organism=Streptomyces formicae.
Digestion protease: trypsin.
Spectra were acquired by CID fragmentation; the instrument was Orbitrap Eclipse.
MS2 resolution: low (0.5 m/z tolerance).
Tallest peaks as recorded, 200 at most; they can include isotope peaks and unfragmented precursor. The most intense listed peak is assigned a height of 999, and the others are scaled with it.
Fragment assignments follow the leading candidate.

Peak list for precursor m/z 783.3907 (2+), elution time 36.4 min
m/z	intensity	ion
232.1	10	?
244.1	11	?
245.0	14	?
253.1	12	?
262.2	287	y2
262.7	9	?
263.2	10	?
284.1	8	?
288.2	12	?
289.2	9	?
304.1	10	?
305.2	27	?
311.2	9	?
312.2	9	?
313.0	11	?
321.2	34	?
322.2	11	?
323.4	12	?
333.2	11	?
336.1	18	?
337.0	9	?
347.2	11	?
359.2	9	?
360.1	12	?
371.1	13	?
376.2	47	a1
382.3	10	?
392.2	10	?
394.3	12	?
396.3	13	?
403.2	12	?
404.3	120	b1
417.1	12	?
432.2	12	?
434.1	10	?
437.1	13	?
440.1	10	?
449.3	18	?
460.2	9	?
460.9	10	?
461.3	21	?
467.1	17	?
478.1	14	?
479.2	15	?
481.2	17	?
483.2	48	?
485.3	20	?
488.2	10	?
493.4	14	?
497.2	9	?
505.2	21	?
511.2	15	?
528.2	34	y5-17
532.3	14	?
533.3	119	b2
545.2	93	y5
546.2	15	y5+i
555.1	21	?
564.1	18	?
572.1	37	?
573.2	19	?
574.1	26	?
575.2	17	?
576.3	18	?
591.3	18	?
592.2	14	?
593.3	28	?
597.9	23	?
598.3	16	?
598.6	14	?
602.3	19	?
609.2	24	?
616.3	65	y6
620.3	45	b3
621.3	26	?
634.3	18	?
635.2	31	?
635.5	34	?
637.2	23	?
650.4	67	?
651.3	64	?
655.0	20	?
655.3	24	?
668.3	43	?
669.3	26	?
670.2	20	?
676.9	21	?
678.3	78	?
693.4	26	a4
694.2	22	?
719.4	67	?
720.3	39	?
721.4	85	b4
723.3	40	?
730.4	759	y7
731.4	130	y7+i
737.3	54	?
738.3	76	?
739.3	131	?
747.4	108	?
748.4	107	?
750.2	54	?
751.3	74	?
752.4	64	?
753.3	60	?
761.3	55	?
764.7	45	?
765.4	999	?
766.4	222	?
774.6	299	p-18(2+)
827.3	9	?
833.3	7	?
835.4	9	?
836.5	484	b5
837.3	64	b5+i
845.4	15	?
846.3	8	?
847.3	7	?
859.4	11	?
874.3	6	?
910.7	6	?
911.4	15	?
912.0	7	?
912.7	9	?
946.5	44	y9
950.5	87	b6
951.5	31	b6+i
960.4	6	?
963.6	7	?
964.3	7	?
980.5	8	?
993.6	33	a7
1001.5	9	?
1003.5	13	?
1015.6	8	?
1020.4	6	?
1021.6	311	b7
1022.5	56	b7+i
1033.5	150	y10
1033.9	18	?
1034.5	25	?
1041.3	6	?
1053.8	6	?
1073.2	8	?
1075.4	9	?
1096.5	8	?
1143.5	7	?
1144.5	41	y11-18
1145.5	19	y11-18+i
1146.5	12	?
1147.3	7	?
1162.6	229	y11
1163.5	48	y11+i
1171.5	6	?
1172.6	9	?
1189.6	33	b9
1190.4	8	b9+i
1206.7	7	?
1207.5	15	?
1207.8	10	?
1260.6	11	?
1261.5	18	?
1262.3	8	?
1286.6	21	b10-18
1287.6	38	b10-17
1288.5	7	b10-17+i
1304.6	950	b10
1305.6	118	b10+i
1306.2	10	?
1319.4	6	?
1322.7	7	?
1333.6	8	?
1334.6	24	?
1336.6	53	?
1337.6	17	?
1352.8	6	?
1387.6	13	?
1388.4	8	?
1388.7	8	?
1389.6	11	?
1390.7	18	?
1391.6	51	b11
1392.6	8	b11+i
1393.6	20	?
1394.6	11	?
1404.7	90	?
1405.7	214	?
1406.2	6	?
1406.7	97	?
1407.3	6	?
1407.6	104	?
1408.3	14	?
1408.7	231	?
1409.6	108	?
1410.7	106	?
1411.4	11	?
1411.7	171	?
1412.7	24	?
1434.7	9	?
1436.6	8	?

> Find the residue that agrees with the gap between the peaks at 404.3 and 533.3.
The difference is 129.0, which corresponds to glutamate (E), residue mass 129.0.

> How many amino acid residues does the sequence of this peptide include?
It contains 12 residues.

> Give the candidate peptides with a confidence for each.
[TMTpro]-VESTDNAPADSR - 99%

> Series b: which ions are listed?
b1, b2, b3, b4, b5, b6, b7, b9, b10 and b11.

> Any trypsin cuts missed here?
There are none.